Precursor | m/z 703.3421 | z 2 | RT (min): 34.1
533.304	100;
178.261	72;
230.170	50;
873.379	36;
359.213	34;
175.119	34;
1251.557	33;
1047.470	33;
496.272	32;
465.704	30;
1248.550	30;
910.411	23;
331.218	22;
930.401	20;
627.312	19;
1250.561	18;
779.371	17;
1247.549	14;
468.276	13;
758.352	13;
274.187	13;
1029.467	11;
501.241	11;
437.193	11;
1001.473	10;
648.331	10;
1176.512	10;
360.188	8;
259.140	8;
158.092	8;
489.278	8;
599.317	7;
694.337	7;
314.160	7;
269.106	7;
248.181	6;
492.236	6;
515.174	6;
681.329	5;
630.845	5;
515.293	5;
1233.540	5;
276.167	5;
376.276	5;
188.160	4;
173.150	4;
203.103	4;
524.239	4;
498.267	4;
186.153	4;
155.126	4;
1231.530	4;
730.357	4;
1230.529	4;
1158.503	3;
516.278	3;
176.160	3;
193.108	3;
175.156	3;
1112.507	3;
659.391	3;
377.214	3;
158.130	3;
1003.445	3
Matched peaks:
- 175.119: y1
- 276.167: y2
- 377.214: y3
- 533.304: y5
- 648.331: y6
- 779.371: y7
- 910.411: y8
- 1047.470: y9
- 524.239: y9++
- 359.213: b1
- 496.272: b2
- 627.312: b3
- 758.352: b4
- 873.379: b5
- 437.193: b5++
- 930.401: b6
- 465.704: b6++
- 1029.467: b7
- 158.092: y1-NH3
- 259.140: y2-NH3
- 360.188: y3-NH3
- 515.293: y5-H2O
- 516.278: y5-NH3
- 1112.507: b8-H2O
- 331.218: a1
- 468.276: a2
- 599.317: a3
- 730.357: a4
- 1001.473: a7
- 694.337: precursor-H2O++
- 203.103: int(TT)
- 269.106: int(HM)
- 515.174: int(HMMD)
- 230.170: cleaved tag
Possible peptides:
* [TMT6plex]-EHMMDGVTTR [very strong]
PTMs: a TMT 6/10/11-plex tag on the N-terminus
Formula: C54[13C]4H97N16[15N]O19S2
Precursor mass error: +0.3 ppm
Stretches of unproven order: none

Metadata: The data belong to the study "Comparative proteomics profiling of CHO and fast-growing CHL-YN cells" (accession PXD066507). The biological source of the sample is Cricetulus griseus. The study compares the proteomes of antibody-producing Chinese hamster lung (CHL-YN) cells, antibody-producing CHO-K1 cells and Chinese hamster lung tissue. The aim is to find which features of the fast-growing CHL-YN host come from the tissue and which are unique to the cell line. Biological triplicates of each group were TMT10plex-labelled, pooled and fractionated into 24 fractions, so each run holds all groups. Cleavage enzyme: trypsin. The instrument was Orbitrap Fusion Lumos, and the fragmentation method was HCD.